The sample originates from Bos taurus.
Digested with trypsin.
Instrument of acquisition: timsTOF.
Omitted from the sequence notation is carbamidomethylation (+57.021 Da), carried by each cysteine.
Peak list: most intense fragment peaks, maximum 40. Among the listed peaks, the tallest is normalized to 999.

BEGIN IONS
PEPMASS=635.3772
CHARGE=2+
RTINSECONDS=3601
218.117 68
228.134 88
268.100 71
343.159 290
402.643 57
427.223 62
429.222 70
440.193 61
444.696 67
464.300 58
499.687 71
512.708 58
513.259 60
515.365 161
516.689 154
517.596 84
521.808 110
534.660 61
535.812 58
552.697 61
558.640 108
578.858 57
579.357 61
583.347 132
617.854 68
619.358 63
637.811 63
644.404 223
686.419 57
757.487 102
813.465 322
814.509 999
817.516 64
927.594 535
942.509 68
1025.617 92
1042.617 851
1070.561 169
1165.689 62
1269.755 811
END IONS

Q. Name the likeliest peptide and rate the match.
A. NLDIGLELVRK [confident]

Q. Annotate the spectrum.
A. 515.365 -> y4; 644.404 -> y5; 757.487 -> y6; 814.509 -> y7; 927.594 -> y8; 464.300 -> y8 2+; 1042.617 -> y9; 521.808 -> y9 2+; 228.134 -> b2; 343.159 -> b3; 513.259 -> b5

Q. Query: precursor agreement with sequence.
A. The error is -4.2 ppm, given a calculated m/z of 635.3799.

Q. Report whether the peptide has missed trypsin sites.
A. 1 skipped, after R10.

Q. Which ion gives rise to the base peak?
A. Peak m/z 814.509 -> y7: the last 7 residues (GLELVRK), charge 1+.